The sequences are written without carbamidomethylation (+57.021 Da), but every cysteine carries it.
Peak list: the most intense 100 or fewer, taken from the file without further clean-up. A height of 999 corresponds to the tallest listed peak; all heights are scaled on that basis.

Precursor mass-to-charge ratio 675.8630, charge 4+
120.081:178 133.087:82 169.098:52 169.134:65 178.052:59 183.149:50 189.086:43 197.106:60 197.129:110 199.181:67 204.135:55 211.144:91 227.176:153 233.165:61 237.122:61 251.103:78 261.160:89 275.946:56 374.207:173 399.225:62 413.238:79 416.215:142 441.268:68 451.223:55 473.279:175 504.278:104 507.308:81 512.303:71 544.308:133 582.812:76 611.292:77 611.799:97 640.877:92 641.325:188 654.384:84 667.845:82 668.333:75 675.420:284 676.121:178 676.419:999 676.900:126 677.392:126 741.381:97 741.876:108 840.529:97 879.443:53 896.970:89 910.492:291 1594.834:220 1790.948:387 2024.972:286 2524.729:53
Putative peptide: GRPPVFQQPVIFLGADVTHPPAGDGK
Reliability: fairly confident
Modified residues: none
Molecular formula: C124H190N34O34
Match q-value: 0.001
From protein: Protein argonaute-2 (AGO2, Q9UKV8)
Measured neutral mass: 2699.423 Da
Cleavage: one end was not made by the enzyme
Residues the ladder does not order: G1-V5, G14-V17, T18-H19, P20-D24, G25-K26
Peaks accounted for: 120.081 imm F, 197.106 b2-17, 204.135 y2, 504.278 b9^2+, 507.308 b5, 611.292 y13^2+, 611.799 y13^2+ isotope, 641.325 y7, 654.384 b6, 667.845 y14^2+, 741.381 y15^2+, 741.876 y15^2+ isotope, 879.443 y9, 910.492 b8, 1594.834 y16, 1790.948 y18

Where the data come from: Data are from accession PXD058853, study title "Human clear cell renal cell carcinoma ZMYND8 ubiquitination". Species: Homo sapiens. Sample details: strain: HEK293T; material: cell lysate immunoprecipitate; genotype: overexpression of tagged ZMYND8, ubiquitin and SPOP. Protein digestion was performed with trypsin. The mass spectrometer was LTQ Orbitrap Elite. Fragment m/z values are singly charged equivalents where a charge could be assigned, and as recorded otherwise.